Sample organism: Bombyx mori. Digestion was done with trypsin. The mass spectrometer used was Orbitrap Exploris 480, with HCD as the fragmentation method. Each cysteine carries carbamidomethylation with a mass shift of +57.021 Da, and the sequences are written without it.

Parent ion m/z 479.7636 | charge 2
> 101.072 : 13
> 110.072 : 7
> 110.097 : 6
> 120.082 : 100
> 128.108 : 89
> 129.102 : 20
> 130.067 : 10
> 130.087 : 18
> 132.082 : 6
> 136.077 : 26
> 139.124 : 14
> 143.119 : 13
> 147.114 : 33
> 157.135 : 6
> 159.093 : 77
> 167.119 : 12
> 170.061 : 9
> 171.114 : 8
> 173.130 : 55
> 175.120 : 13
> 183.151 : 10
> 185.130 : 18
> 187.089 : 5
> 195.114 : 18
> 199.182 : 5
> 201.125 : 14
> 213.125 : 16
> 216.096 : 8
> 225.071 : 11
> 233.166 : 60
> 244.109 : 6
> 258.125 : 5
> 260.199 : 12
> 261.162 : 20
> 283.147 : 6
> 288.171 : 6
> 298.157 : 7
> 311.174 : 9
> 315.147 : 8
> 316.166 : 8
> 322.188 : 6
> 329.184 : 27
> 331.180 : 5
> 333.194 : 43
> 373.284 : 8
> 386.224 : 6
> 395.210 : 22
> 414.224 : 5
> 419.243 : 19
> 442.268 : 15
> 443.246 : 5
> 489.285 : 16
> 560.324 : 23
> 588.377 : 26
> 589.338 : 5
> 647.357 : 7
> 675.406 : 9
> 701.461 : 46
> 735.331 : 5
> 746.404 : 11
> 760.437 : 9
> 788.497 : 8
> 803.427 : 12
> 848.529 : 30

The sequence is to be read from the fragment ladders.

The neutral mass is 957.513 Da for the 2+ precursor at m/z 479.7636.

Take water plus a proton (19.018) as the start and read the y series from the C-terminus:
y1 147.114: +128.096 = K
y2 333.194: +186.080 = W
y(n) 489.285: +156.091 = a gap that fits R, or G + V (order open)
y(n) 560.324: +71.039 = A
y(n) 746.404: +186.080 = W
y(n) 803.427: +57.023 = G
Last y ion to MH+: 155.09 = L/I with the terminal +42.01

Putting the steps together: [Acetyl]-LGWA{156.091}WK. This is not a full sequence. Each L may be isoleucine.

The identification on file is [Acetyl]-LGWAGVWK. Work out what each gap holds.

GV weighs 156.090, for the gap of 156.091.
Its calculated mass is 957.507 Da, and the precursor gives 957.513.

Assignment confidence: highly likely
Explained peaks: 128.108 -> a1 | 129.102 -> y1-H2O | 130.087 -> y1-NH3 | 147.114 -> y1 | 159.093 -> Imm-W | 185.130 -> a2 | 195.114 -> b2-H2O | 213.125 -> b2 | 315.147 -> int(GWA) | 316.166 -> y2-NH3 | 333.194 -> y2 | 489.285 -> y4 | 560.324 -> y5 | 746.404 -> y6 | 803.427 -> y7